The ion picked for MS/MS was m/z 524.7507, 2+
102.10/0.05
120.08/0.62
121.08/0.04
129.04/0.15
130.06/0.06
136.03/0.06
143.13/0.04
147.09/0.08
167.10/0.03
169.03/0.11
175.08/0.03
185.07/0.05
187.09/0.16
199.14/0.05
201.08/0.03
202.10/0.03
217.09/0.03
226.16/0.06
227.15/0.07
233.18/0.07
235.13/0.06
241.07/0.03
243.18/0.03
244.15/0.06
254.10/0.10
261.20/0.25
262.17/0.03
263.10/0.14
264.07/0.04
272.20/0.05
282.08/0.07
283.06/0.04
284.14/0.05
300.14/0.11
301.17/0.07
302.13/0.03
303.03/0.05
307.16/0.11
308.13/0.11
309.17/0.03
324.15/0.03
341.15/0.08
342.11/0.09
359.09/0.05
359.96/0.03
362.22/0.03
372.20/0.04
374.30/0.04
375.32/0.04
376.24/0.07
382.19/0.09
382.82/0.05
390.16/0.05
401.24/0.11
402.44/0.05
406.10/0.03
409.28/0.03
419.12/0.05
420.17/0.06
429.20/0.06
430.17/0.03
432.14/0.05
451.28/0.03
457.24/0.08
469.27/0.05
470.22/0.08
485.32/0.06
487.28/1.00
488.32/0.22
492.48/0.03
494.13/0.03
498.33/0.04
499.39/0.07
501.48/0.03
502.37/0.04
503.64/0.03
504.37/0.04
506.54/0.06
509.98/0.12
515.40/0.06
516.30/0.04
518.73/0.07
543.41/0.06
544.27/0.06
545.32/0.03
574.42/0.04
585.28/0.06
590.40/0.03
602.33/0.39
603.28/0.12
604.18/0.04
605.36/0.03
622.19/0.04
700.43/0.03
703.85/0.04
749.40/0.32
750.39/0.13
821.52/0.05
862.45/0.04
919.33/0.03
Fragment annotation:
147.09  y1 +K
261.20  y2 +N
390.16  y3 +E
487.28  y4 +P
602.33  y5 +D
749.40  y6 +F
862.45  y7 +L
187.09  b2 +EG
300.14  b3 +L
129.04  y1-H2O
243.18  y2-H2O
372.20  y3-H2O
469.27  y4-H2O
470.22  y4-NH3
585.28  y5-NH3
169.03  b2-H2O
282.08  b3-H2O
429.20  b4-H2O
544.27  b5-H2O
102.10  a1
272.20  a3
120.08  Imm-F
488.32  y4 isotope
603.28  y5 isotope
750.39  y6 isotope
First choice: EGLFDPENK
Conf.: secure
Mods: none | Elemental formula: C46H69N11O17 | Monoisotopic mass: 1047.4873 Da | Backbone bonds with an ion: 7 of 8 | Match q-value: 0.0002 | Residues the ladder does not order: E1-G2

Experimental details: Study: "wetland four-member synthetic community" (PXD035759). Experimental condition: organism: Ruminiclostridium cellulolyticum + Desulfovibrio vulgaris + Methanospirillum hungatei + Methanosaeta concilii; strain: H10 + Hildenborough + JF-1 + GP6; material: cells (quad-culture cell pellet); medium: modified VM medium with 10 g/L cellulose. The digest was prepared with trypsin. The mass spectrometer used was LTQ Orbitrap Elite, with HCD as the fragmentation method. Fragment m/z values are accurate only to about 0.5.